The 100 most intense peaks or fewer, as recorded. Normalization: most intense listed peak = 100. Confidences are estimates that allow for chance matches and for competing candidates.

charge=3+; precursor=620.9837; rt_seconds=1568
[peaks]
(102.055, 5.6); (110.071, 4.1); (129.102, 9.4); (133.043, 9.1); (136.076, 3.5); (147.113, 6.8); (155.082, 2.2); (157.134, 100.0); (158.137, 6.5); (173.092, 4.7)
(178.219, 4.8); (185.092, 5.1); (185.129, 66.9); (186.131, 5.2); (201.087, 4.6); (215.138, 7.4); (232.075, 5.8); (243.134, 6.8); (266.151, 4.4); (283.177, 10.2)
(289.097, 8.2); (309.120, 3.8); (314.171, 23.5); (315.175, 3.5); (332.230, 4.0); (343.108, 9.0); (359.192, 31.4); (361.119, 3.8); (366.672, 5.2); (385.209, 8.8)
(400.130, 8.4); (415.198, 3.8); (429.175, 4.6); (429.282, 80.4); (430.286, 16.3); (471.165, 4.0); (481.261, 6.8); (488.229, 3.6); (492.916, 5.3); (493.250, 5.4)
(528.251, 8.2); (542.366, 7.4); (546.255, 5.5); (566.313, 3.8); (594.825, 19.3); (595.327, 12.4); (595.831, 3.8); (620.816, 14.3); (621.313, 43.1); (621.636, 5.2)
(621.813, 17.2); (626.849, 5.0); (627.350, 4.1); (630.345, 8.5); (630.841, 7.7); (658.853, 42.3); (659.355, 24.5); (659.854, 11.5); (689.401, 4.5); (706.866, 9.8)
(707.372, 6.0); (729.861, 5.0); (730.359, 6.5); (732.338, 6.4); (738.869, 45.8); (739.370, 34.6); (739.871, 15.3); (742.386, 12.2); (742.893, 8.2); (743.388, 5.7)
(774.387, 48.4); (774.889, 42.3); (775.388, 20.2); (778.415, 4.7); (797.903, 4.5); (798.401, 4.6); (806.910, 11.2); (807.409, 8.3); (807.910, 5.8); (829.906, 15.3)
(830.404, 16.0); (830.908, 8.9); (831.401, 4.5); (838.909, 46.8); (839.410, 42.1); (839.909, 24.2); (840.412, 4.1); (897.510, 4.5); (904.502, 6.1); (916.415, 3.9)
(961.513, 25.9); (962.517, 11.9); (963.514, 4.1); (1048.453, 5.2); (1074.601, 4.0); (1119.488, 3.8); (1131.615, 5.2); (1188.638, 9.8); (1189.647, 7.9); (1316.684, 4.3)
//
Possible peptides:
1. ALEAC(cam)GAGGLGSQM(ox)IPGKK (high)
Formula: C77H133N23O26S2; Theoretical neutral mass: 1859.9234 Da; Explained intensity: 83%; Cleavages seen: 14 of 18; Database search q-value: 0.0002; Neutral mass: 1859.929 Da
Annotated peaks:
  157.134 a2
  429.282 y4
  185.129 b2
  774.387 y16(2+)
  838.909 y17(2+)
  738.869 y15(2+)
  658.853 y14(2+)
  774.889 y16(2+) iso1
  839.410 y17(2+) iso1
  739.370 y15(2+) iso1
  961.513 y9
  659.355 y14(2+) iso1
  839.909 y17(2+) iso2
  314.171 b3
  775.388 y16(2+) iso2
  594.825 y12(2+)
  430.286 y4 iso1
  830.404 y17-H2O(2+) iso1
  739.871 y15(2+) iso2
  829.906 y17-H2O(2+)
  595.327 y12(2+) iso1
  742.386 y16-CH4SO(2+)
  962.517 y9 iso1
  659.854 y14(2+) iso2
  806.910 y17-CH4SO(2+)
  283.177 internal-PGK
  1188.638 y12
  706.866 y15-CH4SO(2+)
  129.102 y1-H2O
  133.043 imm(C(cam))
  343.108 internal-EAC(cam)-H2O
  830.908 y17-H2O(2+) iso2
  385.209 b4
  630.345 y13(2+)
  807.409 y17-CH4SO(2+) iso1
  289.097 internal-AC(cam)G
  742.893 y16-CH4SO(2+) iso1
  1189.647 y12 iso1
  630.841 y13(2+) iso1
  542.366 y5
  215.138 internal-LE-CO
  147.113 y1
  243.134 internal-LE
  481.261 y9(2+)
  730.359 y15-NH3(2+)
  158.137 a2 iso1
  707.372 y15-CH4SO(2+) iso1
  232.075 internal-AC(cam)
  807.910 y17-CH4SO(2+) iso2
  743.388 y16-CH4SO(2+) iso2
  102.055 imm(E)
  1131.615 y11
  186.131 b2 iso1
  729.861 y15-H2O(2+)
  626.849 y14-CH4SO(2+)
  173.092 internal-EA-CO
  201.087 internal-EA
  897.510 y9-CH4SO
  831.401 y17-H2O(2+) iso3
  689.401 y6
  627.350 y14-CH4SO(2+) iso1
  963.514 y9 iso2
  840.412 y17(2+) iso3
  332.230 y3
  1074.601 y10
  361.119 internal-EAC(cam)
  595.831 y12(2+) iso2
  566.313 y11(2+)
  415.198 internal-M(ox)IPG
  315.175 b3 iso1
  155.082 internal-PG

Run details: The sample: run type: standard; material: synthetic tryptic peptide pool. Instrument and fragmentation method: Orbitrap Fusion ETD, HCD. Source: synthetic peptides.